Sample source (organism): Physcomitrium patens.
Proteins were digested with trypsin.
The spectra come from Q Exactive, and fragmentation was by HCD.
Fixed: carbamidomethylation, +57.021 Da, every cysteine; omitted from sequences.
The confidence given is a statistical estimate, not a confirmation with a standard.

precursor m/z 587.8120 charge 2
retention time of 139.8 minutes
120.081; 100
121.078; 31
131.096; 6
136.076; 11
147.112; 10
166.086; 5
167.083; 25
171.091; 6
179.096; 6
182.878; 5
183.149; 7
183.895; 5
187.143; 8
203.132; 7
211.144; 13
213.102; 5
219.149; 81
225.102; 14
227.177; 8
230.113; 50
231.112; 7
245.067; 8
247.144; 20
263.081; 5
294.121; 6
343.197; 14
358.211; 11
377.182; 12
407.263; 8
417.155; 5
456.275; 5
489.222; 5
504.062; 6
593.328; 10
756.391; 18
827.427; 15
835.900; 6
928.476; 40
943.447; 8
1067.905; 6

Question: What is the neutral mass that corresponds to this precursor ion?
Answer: (m/z − 1.00728) × 2 = 1173.609 Da.

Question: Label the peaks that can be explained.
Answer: y1 +K = 147.112 | y3 +FL = 407.263 | y5 +GE = 593.328 | y6 +Y = 756.391 | y7 +A = 827.427 | y8 +T = 928.476 | b2 +FV = 247.144 | a2 = 219.149 | immonium F = 120.081 | immonium Y = 136.076

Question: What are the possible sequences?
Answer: FVTAYGEFLK
Probability correct: 0.99

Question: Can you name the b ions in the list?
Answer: b2.